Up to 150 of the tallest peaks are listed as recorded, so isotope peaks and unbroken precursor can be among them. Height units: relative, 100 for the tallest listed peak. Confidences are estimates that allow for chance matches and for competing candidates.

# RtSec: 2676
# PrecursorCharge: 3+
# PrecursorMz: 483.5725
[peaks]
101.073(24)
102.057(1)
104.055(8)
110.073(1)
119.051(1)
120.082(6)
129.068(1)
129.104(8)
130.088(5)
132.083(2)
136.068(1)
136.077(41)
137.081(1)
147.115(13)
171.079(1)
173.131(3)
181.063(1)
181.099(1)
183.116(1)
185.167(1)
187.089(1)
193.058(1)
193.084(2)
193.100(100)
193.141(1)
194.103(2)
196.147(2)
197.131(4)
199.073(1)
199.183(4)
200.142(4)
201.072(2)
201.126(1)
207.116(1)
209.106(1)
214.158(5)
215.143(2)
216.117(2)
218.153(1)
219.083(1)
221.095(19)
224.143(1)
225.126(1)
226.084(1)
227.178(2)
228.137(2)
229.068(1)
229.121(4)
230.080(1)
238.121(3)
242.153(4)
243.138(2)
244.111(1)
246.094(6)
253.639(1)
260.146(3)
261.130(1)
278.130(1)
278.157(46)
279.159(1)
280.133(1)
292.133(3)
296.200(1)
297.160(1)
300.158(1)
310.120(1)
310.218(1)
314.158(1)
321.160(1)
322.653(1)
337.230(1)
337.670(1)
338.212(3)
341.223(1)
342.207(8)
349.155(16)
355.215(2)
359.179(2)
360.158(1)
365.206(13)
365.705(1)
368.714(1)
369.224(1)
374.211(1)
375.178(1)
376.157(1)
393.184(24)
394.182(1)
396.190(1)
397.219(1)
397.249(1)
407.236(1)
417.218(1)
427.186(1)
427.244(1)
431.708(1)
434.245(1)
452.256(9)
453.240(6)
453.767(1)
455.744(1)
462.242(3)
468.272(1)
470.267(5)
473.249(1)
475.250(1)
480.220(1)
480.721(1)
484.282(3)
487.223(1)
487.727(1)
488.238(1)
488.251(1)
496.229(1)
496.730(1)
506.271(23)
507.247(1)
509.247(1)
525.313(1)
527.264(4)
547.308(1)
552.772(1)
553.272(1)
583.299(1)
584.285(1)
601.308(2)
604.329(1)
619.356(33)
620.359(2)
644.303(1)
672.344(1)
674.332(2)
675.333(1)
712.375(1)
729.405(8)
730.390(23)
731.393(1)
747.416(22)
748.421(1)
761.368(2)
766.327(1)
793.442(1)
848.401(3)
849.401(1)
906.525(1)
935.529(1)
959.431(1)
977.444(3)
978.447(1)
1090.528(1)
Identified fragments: 102.057 [immonium E]; 104.055 [immonium M]; 110.073 [immonium H]; 120.082 [immonium F]; 129.104 [y1-H2O]; 130.088 [y1-NH3]; 147.115 [y1]; 200.142 [y2-H2O]; 201.126 [y2-NH3]; 218.153 [y2]; 229.068 [b2-NH3]; 246.094 [b2]; 337.670 [y6(2+)]; 355.215 [y3]; 359.179 [b3]; 480.220 [y9-H2O(2+)]; 480.721 [y9-H2O(2+) 13C]; 527.264 [y5]; 583.299 [b5-H2O]; 584.285 [b5-NH3]; 601.308 [b5]; 674.332 [y6]; 675.333 [y6 13C]; 761.368 [y7]; 848.401 [y8]; 849.401 [y8 13C]; 959.431 [y9-H2O]; 977.444 [y9]; 978.447 [y9 13C]; 1090.528 [y10]
Proposed sequence: MNIIESSFGDHAK (90%)
PTMs: none | Elemental formula: C62H97N17O21S | Calculated mass: 1447.6766 Da | Bonds covered: 10 of 12 | Protein's organism: Leuconostoc gelidum | Stretches of unproven order: M1-N2, G9-D10
Probably mixed in: GYQIIDMK (2+), giving 221.095 [b2]; 278.157 [y2]; 349.155 [b3]; 393.184 [y3]; 462.242 [b4]; 506.271 [y4]; 619.356 [y5]; 747.416 [y6]

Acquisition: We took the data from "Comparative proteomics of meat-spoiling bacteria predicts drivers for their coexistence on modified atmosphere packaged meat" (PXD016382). Protease: trypsin. Setup: Q Exactive HF-X, HCD.